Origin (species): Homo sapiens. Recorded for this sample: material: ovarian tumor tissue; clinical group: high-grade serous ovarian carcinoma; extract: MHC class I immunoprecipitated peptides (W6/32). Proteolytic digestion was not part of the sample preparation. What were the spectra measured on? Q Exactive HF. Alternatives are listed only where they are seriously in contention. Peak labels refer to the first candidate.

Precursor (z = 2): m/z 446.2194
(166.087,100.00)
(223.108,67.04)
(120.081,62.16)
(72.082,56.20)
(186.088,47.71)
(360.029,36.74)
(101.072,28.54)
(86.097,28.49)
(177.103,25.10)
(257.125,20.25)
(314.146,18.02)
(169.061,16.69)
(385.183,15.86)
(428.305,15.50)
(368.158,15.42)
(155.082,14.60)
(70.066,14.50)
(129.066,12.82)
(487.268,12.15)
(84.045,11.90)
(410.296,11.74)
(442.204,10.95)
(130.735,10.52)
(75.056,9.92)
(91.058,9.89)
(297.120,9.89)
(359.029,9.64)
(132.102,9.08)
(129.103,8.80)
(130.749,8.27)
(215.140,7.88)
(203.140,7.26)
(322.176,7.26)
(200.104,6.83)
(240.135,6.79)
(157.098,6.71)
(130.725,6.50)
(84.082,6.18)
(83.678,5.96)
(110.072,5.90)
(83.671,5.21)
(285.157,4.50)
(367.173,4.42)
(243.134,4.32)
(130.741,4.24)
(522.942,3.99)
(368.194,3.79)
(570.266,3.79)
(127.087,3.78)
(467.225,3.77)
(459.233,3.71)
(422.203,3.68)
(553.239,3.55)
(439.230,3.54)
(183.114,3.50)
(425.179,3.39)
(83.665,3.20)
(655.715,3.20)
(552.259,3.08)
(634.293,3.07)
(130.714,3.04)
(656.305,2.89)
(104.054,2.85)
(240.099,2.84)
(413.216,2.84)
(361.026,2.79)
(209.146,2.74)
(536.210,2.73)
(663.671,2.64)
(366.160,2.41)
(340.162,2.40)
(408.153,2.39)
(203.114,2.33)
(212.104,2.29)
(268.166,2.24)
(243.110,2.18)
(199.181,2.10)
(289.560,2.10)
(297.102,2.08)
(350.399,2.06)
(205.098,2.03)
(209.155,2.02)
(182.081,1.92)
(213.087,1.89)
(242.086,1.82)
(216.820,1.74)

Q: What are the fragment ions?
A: y1+ 166.087 | y2+ 223.108 | y3+ 322.176 | b2+ 186.088 | b3+ 314.146 | b4+ 385.183 | b5+ 442.204 | b6+ 570.266 | y2-H2O+ 205.098 | b2-NH3+ 169.061 | b3-NH3+ 297.120 | b4-H2O+ 367.173 | b4-NH3+ 368.158 | b5-NH3+ 425.179 | b6-H2O+ 552.259 | b6-NH3+ 553.239 | int. AG 129.066 | int. VG-CO 129.103 | int. VG 157.098 | int. QA 200.104 | int. QQ 257.125 | int. GQV 285.157 | imm V 72.082 | imm Q-NH3 84.045 | imm Q 101.072 | imm F 120.081

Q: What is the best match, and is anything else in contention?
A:
1. GQQAGQVGF (0.99)

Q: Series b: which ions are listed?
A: b2, b3, b4, b5 and b6.

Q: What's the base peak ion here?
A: The peak at m/z 166.087 comes from y1+, that is, the last residue (F), charge 1+.